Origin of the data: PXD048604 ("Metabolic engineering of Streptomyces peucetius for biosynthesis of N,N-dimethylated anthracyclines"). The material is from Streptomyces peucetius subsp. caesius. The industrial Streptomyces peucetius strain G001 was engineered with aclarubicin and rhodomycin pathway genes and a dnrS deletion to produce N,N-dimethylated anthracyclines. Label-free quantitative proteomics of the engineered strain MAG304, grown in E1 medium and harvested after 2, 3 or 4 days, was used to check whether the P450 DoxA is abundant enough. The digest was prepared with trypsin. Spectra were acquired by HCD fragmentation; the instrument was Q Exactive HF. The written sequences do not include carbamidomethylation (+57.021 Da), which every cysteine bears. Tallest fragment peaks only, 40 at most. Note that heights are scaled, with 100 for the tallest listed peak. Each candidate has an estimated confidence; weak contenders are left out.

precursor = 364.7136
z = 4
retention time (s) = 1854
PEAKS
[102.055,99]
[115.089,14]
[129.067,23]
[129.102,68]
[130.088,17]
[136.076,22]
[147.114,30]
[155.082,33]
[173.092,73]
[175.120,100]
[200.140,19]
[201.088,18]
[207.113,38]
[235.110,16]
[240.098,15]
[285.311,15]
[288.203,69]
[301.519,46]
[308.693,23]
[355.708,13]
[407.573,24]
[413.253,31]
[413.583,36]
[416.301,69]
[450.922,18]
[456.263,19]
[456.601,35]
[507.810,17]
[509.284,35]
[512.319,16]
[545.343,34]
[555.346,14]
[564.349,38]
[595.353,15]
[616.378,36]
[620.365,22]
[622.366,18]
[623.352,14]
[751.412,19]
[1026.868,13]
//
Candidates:
- AEQLRLEAEKLR (prob. 99%)
PTMs: none
Calculated mass: 1454.8205 Da
Taxon: Streptomyces peucetius
Fragment annotation: 175.120 is y1+; 288.203 is y2+; 416.301 is y3+; 545.343 is y4+; 616.378 is y5+; 308.693 is y5++; 507.810 is y8++; 564.349 is y9++; 201.088 is b2+; 200.140 is y3-NH3++; 555.346 is y9-H2O++; 173.092 is a2+; 512.319 is internal LRLE; 102.055 is imm(E)